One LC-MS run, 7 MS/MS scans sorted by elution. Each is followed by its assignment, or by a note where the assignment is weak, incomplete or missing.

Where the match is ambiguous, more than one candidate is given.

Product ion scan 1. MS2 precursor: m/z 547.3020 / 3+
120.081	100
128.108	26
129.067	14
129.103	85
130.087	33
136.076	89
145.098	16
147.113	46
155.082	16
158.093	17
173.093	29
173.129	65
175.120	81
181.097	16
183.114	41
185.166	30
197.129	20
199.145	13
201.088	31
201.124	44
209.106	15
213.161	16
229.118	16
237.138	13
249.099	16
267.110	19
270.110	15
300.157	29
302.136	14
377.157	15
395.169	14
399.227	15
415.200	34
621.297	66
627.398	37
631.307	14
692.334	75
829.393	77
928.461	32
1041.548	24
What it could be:
1. VTAEVVLVHAGGGSTSR, 90%
PTMs: none
Elemental formula: C69H118N22O24
Backbone bonds with an ion: 7 of 16
Taxon: Cavia porcellus
Measured neutral mass: 1638.884 Da
Annotation: 175.120 = y1, 621.297 = y7, 692.334 = y8, 829.393 = y9, 415.200 = y9++, 928.461 = y10, 1041.548 = y11, 201.124 = b2, 158.093 = y1-NH3, 183.114 = b2-H2O, 173.129 = a2, 129.067 = int. AG, 145.098 = int. TA-CO, 155.082 = int. TA-H2O, 173.093 = int. TA, 185.166 = int. VL-CO, 199.145 = int. VV, 201.088 = int. AE, 209.106 = int. HA, 213.161 = int. VL, 229.118 = int. EV, 300.157 = int. AEV, 302.136 = int. TAE, 399.227 = int. AEVV

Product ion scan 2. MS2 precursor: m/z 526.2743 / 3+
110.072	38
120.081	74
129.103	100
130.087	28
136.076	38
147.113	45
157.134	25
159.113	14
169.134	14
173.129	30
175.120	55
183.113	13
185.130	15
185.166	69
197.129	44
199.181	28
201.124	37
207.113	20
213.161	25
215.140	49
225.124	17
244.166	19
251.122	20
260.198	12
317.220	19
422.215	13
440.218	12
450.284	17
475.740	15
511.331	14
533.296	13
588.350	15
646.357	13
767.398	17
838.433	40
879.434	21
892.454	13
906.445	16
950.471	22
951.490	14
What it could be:
1. ELEAALAGEQDKFR, 90%
PTMs: none
Elemental formula: C68H109N19O24
Backbone bonds with an ion: 4 of 13
Taxon: Cavia porcellus
Measured neutral mass: 1575.801 Da
Annotation: 175.120 = y1, 450.284 = y3, 879.434 = y7, 440.218 = y7++, 950.471 = y8, 475.740 = y8++, 225.124 = b2-H2O, 215.140 = a2, 120.081 = immonium F

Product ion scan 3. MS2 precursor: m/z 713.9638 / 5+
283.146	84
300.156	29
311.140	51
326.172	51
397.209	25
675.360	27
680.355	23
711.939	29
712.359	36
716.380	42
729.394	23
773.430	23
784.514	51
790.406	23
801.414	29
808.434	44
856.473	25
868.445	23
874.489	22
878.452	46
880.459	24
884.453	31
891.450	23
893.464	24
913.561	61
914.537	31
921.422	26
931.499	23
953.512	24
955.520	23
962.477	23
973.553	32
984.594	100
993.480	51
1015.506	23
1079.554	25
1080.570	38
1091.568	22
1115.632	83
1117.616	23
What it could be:
1. LQFLAGC[+57.0215]FGLGTVGYTGAKGESGRLHHYQDGIR, 50%
Measured neutral mass: 3564.783 Da
Annotation: 801.414 = y22+++, 790.406 = b7, 893.464 = b26+++, 993.480 = b28+++, 868.445 = y15-NH3++, 962.477 = b19-H2O++

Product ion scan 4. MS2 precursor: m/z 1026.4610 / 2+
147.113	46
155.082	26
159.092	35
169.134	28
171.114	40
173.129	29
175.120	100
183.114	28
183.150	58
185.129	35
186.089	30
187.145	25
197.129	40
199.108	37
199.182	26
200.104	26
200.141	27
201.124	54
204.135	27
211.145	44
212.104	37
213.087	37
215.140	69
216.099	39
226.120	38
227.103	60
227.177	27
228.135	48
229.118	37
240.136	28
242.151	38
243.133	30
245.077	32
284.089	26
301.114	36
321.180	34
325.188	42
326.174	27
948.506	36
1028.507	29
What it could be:
1. GQDYDAFLDEFMEAVSSK, 50%
2. ENDRVYSC[+57.0215]SMKSYVADK, 10%
Measured neutral mass: 2050.907 Da
Annotation, assuming the first: 147.113 = y1, 321.180 = y3, 186.089 = b2, 301.114 = b3, 284.089 = b3-NH3

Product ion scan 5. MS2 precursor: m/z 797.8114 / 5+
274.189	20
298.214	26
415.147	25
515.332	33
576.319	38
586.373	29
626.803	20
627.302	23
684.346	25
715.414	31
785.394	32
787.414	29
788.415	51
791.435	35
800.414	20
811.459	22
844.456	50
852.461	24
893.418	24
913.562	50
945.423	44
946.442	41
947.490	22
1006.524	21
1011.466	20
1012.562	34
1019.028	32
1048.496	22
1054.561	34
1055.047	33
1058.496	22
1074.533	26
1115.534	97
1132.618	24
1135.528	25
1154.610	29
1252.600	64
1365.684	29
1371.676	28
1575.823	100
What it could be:
1. LSGDWNPLHIDPNFASIAGFEKPILHGLC[+57.0215]TFGFSAR, 45%
2. LSGDWNPLHIDPNFASLAGFEKPILHGLC[+57.0215]TFGFSAR, 45%
Measured neutral mass: 3984.021 Da
Annotation, assuming the first: 684.346 = y6, 785.394 = y7, 945.423 = y8, 1115.534 = y10, 1252.600 = y11, 626.803 = y11++, 1365.684 = y12, 1575.823 = y14, 788.415 = y14++, 852.461 = y15++, 1019.028 = y18++, 1054.561 = y19++, 1154.610 = y21++, 576.319 = int. PLHID, 627.302 = y11++ isotope

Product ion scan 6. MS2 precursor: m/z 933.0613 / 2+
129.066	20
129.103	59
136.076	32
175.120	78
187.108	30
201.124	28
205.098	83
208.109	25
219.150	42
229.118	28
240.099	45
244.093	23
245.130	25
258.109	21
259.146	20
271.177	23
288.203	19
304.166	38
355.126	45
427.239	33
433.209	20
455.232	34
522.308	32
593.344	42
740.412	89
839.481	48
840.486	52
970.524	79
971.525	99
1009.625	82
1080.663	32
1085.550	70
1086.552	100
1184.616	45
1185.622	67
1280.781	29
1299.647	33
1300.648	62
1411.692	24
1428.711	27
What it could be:
1. QPFVLSLAPFAPVILPR, 90%
PTMs: none
Elemental formula: C92H145N21O20
Backbone bonds with an ion: 4 of 16
Taxon: Cavia porcellus
Measured neutral mass: 1864.108 Da
Annotation: 175.120 = y1, 1009.625 = y9, 1080.663 = y10, 1280.781 = y12, 208.109 = b2-H2O, 455.232 = b4-NH3, 839.481 = b8-NH3, 840.486 = b8-NH3 isotope

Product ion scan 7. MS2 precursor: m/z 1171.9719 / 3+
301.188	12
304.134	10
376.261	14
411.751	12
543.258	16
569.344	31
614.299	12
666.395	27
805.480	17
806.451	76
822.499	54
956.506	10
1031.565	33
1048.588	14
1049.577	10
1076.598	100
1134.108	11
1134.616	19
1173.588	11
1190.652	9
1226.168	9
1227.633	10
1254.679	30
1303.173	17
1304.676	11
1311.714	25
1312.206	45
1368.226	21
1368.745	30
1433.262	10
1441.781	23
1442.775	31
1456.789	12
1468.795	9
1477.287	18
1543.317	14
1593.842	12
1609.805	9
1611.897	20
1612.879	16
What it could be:
1. ASGLTMAFLNGALDGALLADYLSTVPEPRPPLSR, 90%
PTMs: none
Elemental formula: C157H253N41O48S
Backbone bonds with an ion: 12 of 33
Taxon: Cavia porcellus
Measured neutral mass: 3512.894 Da
Annotation: 569.344 = y5, 822.499 = y7, 411.751 = y7++, 1048.588 = y9, 1611.897 = y14, 806.451 = y14++, 1076.598 = y20++, 1134.108 = y21++, 1190.652 = y22++, 1226.168 = y23++, 1254.679 = y24++, 1311.714 = y25++, 1441.781 = y27++, 1477.287 = y28++, 805.480 = y7-NH3, 1031.565 = y9-NH3, 1303.173 = y25-NH3++, 1433.262 = y27-NH3++, 1468.795 = y28-NH3++, 543.258 = b6-H2O, 614.299 = b7-H2O, 304.134 = int. TMA, 1134.616 = y21++ isotope, 1312.206 = y25++ isotope

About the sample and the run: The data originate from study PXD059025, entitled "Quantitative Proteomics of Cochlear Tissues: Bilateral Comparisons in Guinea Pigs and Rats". Organisms in this study: Rattus norvegicus and Cavia porcellus. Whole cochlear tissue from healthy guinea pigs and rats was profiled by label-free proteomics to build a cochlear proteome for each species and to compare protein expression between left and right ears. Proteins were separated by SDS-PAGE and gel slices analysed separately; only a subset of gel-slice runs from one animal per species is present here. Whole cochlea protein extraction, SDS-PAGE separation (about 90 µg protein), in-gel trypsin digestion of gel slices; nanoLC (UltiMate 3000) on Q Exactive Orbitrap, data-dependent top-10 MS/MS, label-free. The sample: run type: fraction series; material: cochlea (whole tissue); health: healthy; extract: SDS-PAGE in-gel trypsin digest; fraction: gel slice 4. Protease used: trypsin. Instrument: Q Exactive (fragmentation by HCD).